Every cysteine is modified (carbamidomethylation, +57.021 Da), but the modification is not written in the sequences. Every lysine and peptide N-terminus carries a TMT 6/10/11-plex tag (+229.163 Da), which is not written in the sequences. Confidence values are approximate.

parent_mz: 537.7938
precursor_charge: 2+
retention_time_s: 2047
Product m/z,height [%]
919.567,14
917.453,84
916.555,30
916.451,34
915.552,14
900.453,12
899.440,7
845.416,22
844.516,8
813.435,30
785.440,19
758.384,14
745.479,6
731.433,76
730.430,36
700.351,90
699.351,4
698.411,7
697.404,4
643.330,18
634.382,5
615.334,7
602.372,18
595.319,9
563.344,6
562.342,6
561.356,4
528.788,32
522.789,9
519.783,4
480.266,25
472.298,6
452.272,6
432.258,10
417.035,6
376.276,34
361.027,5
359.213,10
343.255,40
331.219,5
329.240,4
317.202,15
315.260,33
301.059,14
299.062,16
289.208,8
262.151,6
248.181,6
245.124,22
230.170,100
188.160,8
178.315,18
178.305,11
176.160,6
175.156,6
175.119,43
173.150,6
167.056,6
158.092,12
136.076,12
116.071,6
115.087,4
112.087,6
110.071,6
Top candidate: SYYGISR, probability 0.99
Modified residues: only the fixed ones | Molecular formula: C46[13C]4H76N11[15N]O14 | Error: +2.0 ppm | Explained intensity: 42% | Bonds covered: 6 of 6 | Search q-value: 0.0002 | Residues whose order the peaks leave open: none
What each peak is: imm R-NH3 (112.087); imm Y (136.076); y1-NH3+ (158.092); y1+ (175.119); tag ion (230.170); y2-NH3+ (245.124); y2+ (262.151); a1+ (289.208); b1+ (317.202); y4+ (432.258); a2+ (452.272); b2+ (480.266); precursor-H2O++ (528.788); y5+ (595.319); a3+ (615.334); b3+ (643.330); b4+ (700.351); y6+ (758.384); a5+ (785.440); b5+ (813.435)

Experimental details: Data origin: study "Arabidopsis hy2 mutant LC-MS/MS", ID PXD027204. The analysed material came from Arabidopsis thaliana. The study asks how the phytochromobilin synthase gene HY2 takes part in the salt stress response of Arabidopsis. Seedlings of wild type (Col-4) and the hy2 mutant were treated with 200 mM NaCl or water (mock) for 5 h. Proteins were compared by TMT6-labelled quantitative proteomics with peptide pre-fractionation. Sample conditions: strain: Col-4; material: seedlings; genotype: wild type; medium: half-strength Murashige and Skoog, 1% sucrose, agar; fraction: 5. Protease used: trypsin. Fragment spectra were generated by HCD and measured on Orbitrap Fusion Lumos.